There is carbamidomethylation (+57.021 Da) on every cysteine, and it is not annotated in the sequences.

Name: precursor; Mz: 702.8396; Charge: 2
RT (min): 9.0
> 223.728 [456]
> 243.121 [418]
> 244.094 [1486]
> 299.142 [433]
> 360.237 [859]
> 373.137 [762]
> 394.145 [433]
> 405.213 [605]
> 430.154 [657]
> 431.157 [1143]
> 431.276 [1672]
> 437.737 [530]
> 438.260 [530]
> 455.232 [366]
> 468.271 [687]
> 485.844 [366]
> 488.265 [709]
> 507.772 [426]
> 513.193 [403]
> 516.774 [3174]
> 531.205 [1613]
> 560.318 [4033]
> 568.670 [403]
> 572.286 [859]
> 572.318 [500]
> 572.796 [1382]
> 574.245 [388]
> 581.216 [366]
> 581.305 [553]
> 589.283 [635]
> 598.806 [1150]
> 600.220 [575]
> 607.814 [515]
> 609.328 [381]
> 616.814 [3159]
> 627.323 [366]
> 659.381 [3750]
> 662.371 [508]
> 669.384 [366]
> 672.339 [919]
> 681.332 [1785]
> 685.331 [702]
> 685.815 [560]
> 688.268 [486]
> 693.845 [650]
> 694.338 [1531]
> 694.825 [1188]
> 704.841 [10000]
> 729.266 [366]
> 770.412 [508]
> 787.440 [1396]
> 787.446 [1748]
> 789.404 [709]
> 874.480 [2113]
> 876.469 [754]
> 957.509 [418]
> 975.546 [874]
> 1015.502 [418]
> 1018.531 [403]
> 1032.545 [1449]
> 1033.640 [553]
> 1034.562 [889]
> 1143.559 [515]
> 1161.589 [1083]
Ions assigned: 560.318 [y5], 659.381 [y6], 516.774 [y10^2], 616.814 [y12^2], 874.480 [y8], 431.276 [y4], 531.205 [b5], 694.338 [precursor-NH3^2], 244.094 [b2], 1032.545 [y10], 787.440 [y7], 1161.589 [y11], 360.237 [y3], 572.286 [y11-H2O^2], 373.137 [b3], 488.265 [y9^2], 430.154 [b4], 693.845 [precursor-H2O^2], 600.220 [b6-H2O], 581.305 [y11^2], 437.737 [y8^2], 607.814 [y12-H2O^2], 1143.559 [y11-H2O], 770.412 [y7-NH3], 507.772 [y10-H2O^2], 957.509 [y9-H2O], 1015.502 [y10-NH3], 513.193 [b5-H2O], 729.266 [b7-NH3]
Best hit: (+43.01)-EAEGTSQVEAGKR
Reliability: 90%
Modified residues: carbamylation on the N-terminus
Molecular formula: C55H93N19O24
Monoisotopic mass: 1403.6641 Da
Share of listed intensity explained: 52%
Precursor neutral mass: 1403.665 Da
Order not shown by the fragments: G11-R13

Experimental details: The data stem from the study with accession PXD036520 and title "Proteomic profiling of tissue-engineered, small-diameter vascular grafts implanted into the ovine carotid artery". The sample was obtained from Ovis aries. The digestion used trypsin. The instrument was timsTOF Pro.